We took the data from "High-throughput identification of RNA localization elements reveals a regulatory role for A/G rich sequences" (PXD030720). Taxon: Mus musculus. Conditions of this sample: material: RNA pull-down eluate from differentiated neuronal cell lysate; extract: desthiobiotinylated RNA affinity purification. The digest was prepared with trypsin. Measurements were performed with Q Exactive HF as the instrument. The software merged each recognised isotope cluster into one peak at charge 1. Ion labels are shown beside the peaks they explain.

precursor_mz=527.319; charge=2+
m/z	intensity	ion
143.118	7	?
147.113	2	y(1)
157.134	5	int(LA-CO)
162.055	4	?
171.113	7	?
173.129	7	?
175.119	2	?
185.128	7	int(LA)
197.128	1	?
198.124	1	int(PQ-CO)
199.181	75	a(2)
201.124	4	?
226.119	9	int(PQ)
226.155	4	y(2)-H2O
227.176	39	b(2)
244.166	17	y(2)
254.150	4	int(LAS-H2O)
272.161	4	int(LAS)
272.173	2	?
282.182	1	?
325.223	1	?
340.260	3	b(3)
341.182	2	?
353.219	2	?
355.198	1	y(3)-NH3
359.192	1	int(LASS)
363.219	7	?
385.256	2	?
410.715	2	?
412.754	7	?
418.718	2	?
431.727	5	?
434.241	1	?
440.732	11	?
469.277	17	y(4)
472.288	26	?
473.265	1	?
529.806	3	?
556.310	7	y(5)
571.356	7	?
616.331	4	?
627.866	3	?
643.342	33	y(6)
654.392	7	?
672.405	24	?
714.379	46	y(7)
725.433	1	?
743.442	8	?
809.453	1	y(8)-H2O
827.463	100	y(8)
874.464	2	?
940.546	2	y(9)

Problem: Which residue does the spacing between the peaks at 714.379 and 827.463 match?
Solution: The gap equals 113.084 and corresponds to leucine or isoleucine (L/I), which has a residue mass of 113.084.

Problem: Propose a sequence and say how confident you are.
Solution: LILASSPQPK - very strong, 99%